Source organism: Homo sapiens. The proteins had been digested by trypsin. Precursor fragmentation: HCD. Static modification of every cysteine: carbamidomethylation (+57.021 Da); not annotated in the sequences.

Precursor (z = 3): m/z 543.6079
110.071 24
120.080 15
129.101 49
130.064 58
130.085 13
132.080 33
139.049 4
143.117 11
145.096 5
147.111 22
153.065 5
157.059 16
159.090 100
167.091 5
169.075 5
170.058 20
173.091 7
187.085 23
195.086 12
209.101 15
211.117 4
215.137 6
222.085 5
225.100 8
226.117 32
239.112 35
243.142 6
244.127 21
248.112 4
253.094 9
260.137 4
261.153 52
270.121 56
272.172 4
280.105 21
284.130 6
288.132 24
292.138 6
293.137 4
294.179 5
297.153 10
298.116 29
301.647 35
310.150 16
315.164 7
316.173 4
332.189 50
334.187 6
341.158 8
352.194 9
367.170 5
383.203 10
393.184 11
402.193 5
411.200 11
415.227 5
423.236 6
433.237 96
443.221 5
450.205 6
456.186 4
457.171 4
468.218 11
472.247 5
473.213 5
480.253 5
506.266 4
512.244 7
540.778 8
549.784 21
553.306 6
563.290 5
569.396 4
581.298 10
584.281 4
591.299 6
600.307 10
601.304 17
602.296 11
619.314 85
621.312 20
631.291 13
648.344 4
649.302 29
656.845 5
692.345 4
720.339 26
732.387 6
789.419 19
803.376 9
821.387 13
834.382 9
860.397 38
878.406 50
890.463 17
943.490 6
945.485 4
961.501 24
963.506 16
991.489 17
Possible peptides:
  EWITHATGIWTANK at M+1	fairly high
Molecular formula: C75H110N20O21 | Explained intensity: 62% | Backbone bonds with an ion: 11 of 13 | Protein match: Carboxypeptidase A5 (CPA5, Q8WXQ8) | Taxon: Homo sapiens | Measured neutral mass: 1627.802 Da (M+1 peak) | Residues the ladder does not order: E1-W2, G8-I9
Annotation: 110.071 immonium H, 129.101 y1-H2O, 130.085 y1-NH3, 145.096 AT-CO internal, 147.111 y1, 159.090 immonium W, 173.091 AT internal, 209.101 HA internal, 211.117 TH-CO internal, 215.137 IT internal, 239.112 TH internal, 243.142 y2-H2O, 244.127 y2-NH3, 261.153 y2, 288.132 a2, 292.138 THA-H2O internal, 298.116 b2-H2O, 301.647 y5-NH3++, 310.150 THA internal, 315.164 y3-NH3, 332.189 y3, 334.187 ITH-H2O internal, 352.194 ITH internal, 367.170 HATG internal, 411.200 b3-H2O, 415.227 y4-H2O, 433.237 y4, 472.247 y9-H2O++, 473.213 WTAN internal, 512.244 b4-H2O, 540.778 y10-H2O++, 549.784 y10++, 591.299 y11-H2O++, 600.307 y11++, 601.304 y5-H2O, 619.314 y5, 649.302 b5-H2O, 656.845 y12++, 720.339 b6-H2O, 789.419 y7, 821.387 b7-H2O, 878.406 b8-H2O, 890.463 y8, 943.490 y9-H2O, 961.501 y9, 991.489 b9-H2O